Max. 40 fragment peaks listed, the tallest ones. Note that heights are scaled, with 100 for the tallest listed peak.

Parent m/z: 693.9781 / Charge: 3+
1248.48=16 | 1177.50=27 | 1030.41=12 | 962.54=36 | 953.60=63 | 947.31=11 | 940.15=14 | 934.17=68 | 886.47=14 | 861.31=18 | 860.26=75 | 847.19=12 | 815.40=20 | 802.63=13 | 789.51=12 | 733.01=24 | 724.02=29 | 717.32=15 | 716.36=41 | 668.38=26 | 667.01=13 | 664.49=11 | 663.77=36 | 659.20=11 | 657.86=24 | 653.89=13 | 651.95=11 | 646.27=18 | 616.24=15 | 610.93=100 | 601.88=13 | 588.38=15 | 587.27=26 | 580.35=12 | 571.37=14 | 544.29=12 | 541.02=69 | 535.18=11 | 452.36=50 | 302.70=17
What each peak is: none made
Best candidate: unidentified

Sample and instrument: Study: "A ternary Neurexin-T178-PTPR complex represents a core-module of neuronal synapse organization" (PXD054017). The study's record names Mus musculus and Rattus norvegicus. The sample: material: brain membrane fraction; treatment: affinity purification with anti-GBRA1; method: Orbitrap Elite, CID top10. The protease used was trypsin. The fragment scans are low resolution (about ±0.5 m/z).